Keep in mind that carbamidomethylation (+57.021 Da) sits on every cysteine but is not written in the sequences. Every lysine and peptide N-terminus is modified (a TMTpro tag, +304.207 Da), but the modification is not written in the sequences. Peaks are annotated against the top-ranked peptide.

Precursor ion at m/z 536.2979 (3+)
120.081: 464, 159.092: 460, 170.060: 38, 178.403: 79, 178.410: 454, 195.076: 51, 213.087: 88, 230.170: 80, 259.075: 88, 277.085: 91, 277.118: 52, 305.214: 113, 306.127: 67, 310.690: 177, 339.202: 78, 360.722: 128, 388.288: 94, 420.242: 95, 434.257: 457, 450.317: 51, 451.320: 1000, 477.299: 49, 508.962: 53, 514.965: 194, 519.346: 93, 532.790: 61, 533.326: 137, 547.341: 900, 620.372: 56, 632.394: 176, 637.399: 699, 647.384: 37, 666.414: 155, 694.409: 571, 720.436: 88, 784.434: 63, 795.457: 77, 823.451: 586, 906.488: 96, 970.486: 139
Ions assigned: 451.320 [y1 +K], 637.399 [y2 +W], 784.434 [y3 +M[Oxidation]], 434.257 [b1 +E], 547.341 [b2 +L], 694.409 [b3 +F], 823.451 [b4 +E], 970.486 [b5 +M[Oxidation]], 620.372 [y2-NH3], 310.690 [y2-NH3²⁺], 720.436 [y3-CH4SO], 906.488 [b5-CH4SO], 519.346 [a2], 666.414 [a3], 795.457 [a4], 514.965 [precursor-CH4SO³⁺], 259.075 [internal-EM[Oxidation]-H2O], 277.085 [internal-EM[Oxidation]], 277.118 [internal-FE], 120.081 [imm(F)], 159.092 [imm(W)], 305.214 [tag ion]
First choice: ELFEM[Oxidation]WK (prob. 0.99)
PTMs: oxidation on M5
Formula: C63[13C]14H117N11[15N]4O19S
Calculated mass: 1605.8722 Da
Intensity explained: 78%
Bond coverage: 6 of 6
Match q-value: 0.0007
From protein: Large ribosomal subunit protein mL44 (MRPL44, Q9H9J2)

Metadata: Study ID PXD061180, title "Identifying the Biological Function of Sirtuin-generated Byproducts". Taxon: Homo sapiens. Experimental condition: strain: HCT116; material: cell lysate; extract: soluble fraction after 48-58 °C heat gradient; multiplexed treatments: water control, O-acetyl-ADP-ribose, ADP-ribose, nicotinamide, NAD, AMP (1 mM each). Protein cleavage by trypsin. Which instrument and fragmentation? Orbitrap Fusion Lumos and HCD.